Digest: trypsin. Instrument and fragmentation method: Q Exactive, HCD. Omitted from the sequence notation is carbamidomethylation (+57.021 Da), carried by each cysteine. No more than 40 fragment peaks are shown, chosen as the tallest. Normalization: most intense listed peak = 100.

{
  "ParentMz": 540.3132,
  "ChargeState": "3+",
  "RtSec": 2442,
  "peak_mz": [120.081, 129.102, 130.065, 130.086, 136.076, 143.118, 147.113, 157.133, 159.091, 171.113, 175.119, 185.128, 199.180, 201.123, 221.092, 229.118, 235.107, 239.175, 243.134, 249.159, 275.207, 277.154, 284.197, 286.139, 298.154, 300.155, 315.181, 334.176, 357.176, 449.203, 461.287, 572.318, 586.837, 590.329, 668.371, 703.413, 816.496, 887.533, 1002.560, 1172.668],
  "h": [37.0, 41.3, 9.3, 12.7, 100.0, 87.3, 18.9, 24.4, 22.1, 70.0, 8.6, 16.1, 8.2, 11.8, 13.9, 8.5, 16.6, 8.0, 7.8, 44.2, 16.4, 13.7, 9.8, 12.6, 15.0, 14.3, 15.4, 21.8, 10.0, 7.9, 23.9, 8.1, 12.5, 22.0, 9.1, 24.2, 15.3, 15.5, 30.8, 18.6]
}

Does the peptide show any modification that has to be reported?
None to report.

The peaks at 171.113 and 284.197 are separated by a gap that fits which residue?
The two peaks differ by 113.084; this matches leucine or isoleucine (L/I), residue mass 113.084.

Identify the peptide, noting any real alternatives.
VALYGIDALIEWKK 99%

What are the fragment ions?
129.102 = y(1)-H2O+ | 130.086 = y(1)-NH3+ | 136.076 = imm Y | 143.118 = a(2)+ | 147.113 = y(1)+ | 157.133 = int AL-CO | 159.091 = imm W | 171.113 = b(2)+ | 185.128 = int AL | 201.123 = int ID-CO | 221.092 = int YG | 229.118 = int ID | 243.134 = int IE | 249.159 = int LY-CO | 275.207 = y(2)+ | 277.154 = int LY | 284.197 = b(3)+ | 286.139 = int GID | 300.155 = int IDA | 315.181 = int WK | 334.176 = int LYG | 357.176 = int GIDA | 449.203 = int YGID | 461.287 = y(3)+ | 572.318 = y(4)-H2O+ | 586.837 = y(10)++ | 590.329 = y(4)+ | 668.371 = y(11)++ | 703.413 = y(5)+ | 816.496 = y(6)+ | 887.533 = y(7)+ | 1002.560 = y(8)+ | 1172.668 = y(10)+

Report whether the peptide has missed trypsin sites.
1; cleavage was missed after K13.

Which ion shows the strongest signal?
m/z 136.076 is imm Y: the immonium ion of tyrosine.

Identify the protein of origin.
Formate acetyltransferase (pflB, A0AAW4MS56, Catenibacterium mitsuokai), residues 186 to 199 (other genes whose proteins hold it: 1).

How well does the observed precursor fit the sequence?
Error in ppm: +2.9 (calculated m/z 540.3116).